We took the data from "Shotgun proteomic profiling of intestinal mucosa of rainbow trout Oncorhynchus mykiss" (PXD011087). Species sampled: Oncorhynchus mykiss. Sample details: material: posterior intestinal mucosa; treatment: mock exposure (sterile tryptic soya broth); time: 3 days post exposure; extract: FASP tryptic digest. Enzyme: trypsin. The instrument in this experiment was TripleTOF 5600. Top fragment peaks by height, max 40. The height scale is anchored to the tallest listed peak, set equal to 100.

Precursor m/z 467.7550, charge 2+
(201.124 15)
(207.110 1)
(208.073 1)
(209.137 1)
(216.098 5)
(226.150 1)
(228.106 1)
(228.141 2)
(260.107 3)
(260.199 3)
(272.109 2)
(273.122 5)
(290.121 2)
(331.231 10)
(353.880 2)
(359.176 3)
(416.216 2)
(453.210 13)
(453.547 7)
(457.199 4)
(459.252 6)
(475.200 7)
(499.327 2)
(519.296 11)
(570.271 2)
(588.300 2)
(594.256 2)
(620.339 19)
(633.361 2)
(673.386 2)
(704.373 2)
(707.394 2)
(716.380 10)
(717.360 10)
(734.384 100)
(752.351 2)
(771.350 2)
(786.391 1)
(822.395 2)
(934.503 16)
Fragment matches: y2 = 260.199, y3 = 331.231, y5 = 519.296, y6 = 620.339, y7 = 734.384, b2 = 201.124, b4 = 416.216, y7-H2O = 716.380, y7-NH3 = 717.360, p = 934.503, NT internal = 216.098, GMA internal = 260.107, NTG internal = 273.122
Matches:
#1 SLNTGMALK (confidence 0.99)
Modifications: none
Calculated mass: 933.4954 Da
Intensity explained: 73%
Backbone bonds with an ion: 5 of 8
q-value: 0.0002
Order not shown by the fragments: S1-L2, G5-M6, L8-K9